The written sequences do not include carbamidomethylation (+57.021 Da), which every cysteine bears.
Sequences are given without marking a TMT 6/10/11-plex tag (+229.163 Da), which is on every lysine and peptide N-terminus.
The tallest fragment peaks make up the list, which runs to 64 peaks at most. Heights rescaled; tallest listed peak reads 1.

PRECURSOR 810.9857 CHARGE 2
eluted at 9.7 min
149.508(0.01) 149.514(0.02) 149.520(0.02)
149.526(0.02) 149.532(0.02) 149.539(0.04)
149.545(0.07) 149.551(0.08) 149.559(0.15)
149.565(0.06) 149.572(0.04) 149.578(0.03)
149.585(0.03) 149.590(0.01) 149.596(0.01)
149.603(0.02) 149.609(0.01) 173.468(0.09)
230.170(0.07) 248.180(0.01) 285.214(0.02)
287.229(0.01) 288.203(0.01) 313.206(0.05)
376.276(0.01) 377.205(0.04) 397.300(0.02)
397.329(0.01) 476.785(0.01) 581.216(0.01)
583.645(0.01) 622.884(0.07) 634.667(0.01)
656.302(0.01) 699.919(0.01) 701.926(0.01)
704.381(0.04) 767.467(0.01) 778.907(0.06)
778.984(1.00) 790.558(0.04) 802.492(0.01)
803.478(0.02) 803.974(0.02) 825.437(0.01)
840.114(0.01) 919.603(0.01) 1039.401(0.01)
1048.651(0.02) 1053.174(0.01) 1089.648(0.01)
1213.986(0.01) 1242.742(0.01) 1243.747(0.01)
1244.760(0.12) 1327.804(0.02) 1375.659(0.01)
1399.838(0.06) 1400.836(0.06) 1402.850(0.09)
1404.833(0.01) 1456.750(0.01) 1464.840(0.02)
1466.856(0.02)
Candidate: M[Oxidation]PVEEGKK
Confidence: very likely, 90%
Modified residues: oxidation on M1 | Formula: C63[13C]12H128N13[15N]3O20S | Precursor mass error: +2.7 ppm | Bond coverage: 5 of 7 | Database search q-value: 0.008 | Source protein: Valine--tRNA ligase, mitochondrial (CTHT_0011860, G0S102) | Residues: 116-123 | Species: Chaetomium thermophilum | Residues the ladder does not order: P2-V3, G6-K7
Marked peaks: cleaved tag 230.170, y1 376.276, b1 377.205, y7^2 622.884, p-CH4SO^2 778.984, y3 790.558, y4 919.603, y5 1048.651, y7 1244.760

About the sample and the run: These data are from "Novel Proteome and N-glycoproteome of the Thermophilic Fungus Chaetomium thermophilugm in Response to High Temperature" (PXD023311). Material from Thermochaetoides thermophila was analysed. The sample: strain: CGMCC 3.17990; material: mycelium; medium: CCM medium; time: 3 days growth; temperature: 30, 50 and 55 °C mixed in one TMT set; fraction: 15. The sample was digested using trypsin. The instrument in this experiment was Q Exactive Plus; ions were fragmented by HCD.